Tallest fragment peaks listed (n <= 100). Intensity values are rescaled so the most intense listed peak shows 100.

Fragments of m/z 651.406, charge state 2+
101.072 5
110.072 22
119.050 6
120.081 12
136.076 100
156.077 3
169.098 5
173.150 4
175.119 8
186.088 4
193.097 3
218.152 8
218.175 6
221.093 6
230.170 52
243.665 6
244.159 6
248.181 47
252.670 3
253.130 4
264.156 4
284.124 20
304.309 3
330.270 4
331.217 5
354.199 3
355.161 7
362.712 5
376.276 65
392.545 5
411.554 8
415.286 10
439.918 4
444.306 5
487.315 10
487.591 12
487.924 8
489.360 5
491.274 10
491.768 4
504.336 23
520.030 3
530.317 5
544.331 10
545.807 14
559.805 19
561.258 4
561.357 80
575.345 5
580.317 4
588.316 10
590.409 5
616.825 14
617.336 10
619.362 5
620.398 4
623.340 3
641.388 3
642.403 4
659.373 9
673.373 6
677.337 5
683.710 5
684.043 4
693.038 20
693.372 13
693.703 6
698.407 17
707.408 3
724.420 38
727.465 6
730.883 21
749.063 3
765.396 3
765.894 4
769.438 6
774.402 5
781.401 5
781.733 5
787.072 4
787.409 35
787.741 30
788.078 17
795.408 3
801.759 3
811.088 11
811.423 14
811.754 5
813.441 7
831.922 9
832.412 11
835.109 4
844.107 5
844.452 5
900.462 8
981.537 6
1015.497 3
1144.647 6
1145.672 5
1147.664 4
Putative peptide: [+229.1629]-TIMHTIK[+229.1629]
Confidence in the match: probable, 90%
Mods: a TMT 6/10/11-plex tag on the N-terminus and a TMT 6/10/11-plex tag on K7; Calculated monoisotopic mass: 1300.7943 Da; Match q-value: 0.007; Species: Rattus norvegicus; Residues the ladder does not order: none
Peaks accounted for: H immonium = 110.072, intact tag = 230.170, b1 = 331.217, y1 = 376.276, b2 = 444.306, y2 = 489.360, b3 = 575.345, y3 = 590.409, p-H2O(2+) = 642.403, y4 = 727.465, b5 = 813.441

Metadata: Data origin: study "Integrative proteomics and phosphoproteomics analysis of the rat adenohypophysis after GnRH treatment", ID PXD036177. Sample source (organism): Rattus norvegicus. Experimental condition: material: adenohypophysis; multiplexed conditions: negative control and GnRH (gonadorelin) treated. Peptides were produced with trypsin as the protease. MS2 spectra: HCD, acquired on Q Exactive HF.